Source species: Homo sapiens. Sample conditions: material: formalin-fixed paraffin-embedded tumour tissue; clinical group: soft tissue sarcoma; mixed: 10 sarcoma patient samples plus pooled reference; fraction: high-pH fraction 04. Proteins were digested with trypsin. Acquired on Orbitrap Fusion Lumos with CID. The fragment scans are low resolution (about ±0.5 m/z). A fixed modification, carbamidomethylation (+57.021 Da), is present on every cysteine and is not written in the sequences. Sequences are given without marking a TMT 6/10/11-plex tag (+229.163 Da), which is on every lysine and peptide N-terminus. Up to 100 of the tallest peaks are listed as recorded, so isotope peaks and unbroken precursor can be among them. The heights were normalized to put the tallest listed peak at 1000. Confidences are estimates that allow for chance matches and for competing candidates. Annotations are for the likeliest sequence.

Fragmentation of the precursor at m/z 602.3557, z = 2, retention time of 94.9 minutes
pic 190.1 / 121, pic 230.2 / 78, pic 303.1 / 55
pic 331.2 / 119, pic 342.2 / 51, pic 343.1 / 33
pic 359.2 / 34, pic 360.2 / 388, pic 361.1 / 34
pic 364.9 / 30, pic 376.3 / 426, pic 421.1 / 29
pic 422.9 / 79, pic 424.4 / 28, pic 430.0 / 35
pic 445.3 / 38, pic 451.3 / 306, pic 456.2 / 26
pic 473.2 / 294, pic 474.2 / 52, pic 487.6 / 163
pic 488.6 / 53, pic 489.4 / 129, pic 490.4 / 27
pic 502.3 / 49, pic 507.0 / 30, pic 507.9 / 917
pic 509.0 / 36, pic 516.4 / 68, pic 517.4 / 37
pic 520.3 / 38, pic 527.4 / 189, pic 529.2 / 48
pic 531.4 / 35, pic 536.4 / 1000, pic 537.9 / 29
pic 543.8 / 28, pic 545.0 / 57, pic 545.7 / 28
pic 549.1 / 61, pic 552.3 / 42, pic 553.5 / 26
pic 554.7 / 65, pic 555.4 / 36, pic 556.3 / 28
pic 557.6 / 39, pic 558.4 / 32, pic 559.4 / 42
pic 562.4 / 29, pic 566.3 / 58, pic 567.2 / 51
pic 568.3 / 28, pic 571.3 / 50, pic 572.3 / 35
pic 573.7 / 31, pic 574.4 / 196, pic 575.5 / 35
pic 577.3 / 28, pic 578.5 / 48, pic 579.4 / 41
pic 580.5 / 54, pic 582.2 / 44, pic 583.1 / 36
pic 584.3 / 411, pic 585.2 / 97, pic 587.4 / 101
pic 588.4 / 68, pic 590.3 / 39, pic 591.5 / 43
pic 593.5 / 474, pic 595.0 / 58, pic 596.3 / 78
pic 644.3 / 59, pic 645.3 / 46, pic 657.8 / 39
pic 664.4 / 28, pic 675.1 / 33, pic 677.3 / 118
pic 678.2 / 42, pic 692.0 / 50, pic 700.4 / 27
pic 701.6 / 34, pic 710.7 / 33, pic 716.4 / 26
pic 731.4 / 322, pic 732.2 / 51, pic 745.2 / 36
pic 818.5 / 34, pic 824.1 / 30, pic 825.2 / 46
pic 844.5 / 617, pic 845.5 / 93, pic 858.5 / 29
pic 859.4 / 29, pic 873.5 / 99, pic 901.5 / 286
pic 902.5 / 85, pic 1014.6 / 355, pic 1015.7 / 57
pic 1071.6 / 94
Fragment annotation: 190.1 [y2 +GN], 360.2 [y4 +GL], 473.2 [y5 +I], 677.3 [y7 +GF], 873.5 [y9 +PV], 331.2 [b1 +T], 527.4 [b3 +PV], 584.3 [b4 +G], 731.4 [b5 +F], 844.5 [b6 +I], 901.5 [b7 +G], 1014.6 [b8 +L], 1071.6 [b9 +G], 342.2 [y4-H2O], 456.2 [y5-NH3], 566.3 [b4-H2O], 593.5 [prec-H2O++], 361.1 [y4 M+1], 474.2 [y5 M+1], 585.2 [b4 M+1], 678.2 [y7 M+1], 732.2 [b5 M+1], 845.5 [b6 M+1], 902.5 [b7 M+1], 1015.7 [b8 M+1]
Rank 1: TPVGFIGLGN, probability 99%
Modifications: only the fixed ones
Share of listed intensity explained: 43%
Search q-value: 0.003
Organism: Homo sapiens
Peptide ends: one end was not made by the enzyme